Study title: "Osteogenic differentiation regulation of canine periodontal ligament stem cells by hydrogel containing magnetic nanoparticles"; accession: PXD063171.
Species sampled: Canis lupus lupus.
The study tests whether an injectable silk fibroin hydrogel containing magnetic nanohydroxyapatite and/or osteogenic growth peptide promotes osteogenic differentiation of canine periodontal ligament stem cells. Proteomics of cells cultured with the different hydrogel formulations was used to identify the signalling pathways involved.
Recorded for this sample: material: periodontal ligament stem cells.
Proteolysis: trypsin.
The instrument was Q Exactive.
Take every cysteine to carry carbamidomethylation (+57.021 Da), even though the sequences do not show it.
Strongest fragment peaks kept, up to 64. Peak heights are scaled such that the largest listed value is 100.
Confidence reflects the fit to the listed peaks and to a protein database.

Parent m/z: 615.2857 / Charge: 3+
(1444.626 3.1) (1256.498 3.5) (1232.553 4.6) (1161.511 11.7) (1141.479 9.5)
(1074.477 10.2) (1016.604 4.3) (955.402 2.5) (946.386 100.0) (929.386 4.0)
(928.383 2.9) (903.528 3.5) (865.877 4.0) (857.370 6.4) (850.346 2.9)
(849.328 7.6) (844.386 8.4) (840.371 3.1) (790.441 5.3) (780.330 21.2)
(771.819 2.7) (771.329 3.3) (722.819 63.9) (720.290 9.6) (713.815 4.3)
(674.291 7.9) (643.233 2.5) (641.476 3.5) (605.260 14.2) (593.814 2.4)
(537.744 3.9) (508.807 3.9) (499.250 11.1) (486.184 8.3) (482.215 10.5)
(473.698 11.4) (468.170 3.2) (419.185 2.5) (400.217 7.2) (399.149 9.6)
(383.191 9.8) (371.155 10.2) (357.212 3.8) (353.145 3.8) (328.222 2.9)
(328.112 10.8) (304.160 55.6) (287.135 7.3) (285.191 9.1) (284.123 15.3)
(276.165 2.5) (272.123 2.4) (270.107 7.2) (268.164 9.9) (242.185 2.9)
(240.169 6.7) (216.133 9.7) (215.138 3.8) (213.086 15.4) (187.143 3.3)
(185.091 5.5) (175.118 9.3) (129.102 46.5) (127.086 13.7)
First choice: IK[Carbamyl]DPDASKPEDWDER (prob. 85%)
Modified residues: carbamylation on K2; Formula: C78H118N22O30; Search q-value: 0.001; From protein: Calreticulin (CALR, A0A8C0P5H0); Order taken from the database: none
Fragment assignments:
175.12 y(1)
185.09 internal-DP-CO
213.09 internal-DP
216.13 internal-SK
268.16 b(2)-NH3
284.12 internal-PDA
285.19 b(2)
287.14 y(2)-NH3
304.16 y(2)
328.11 internal-DPD
371.16 internal-PDAS
383.19 b(3)-NH3
399.15 internal-DPDA
400.22 b(3)
419.19 y(3)
473.70 y(7)++
482.22 y(12)+++
499.25 internal-PDASK
537.74 y(8)++
605.26 y(4)
643.23 internal-PEDWD
674.29 y(11)++
713.82 y(12)-H2O++
720.29 y(5)
722.82 y(12)++
771.33 y(13)-H2O++
771.82 y(13)-NH3++
780.33 y(13)++
849.33 y(6)
857.37 y(14)-NH3++
865.88 y(14)++
928.38 y(7)-H2O
946.39 y(7)
1074.48 y(8)
1161.51 y(9)
1232.55 y(10)
1444.63 y(12)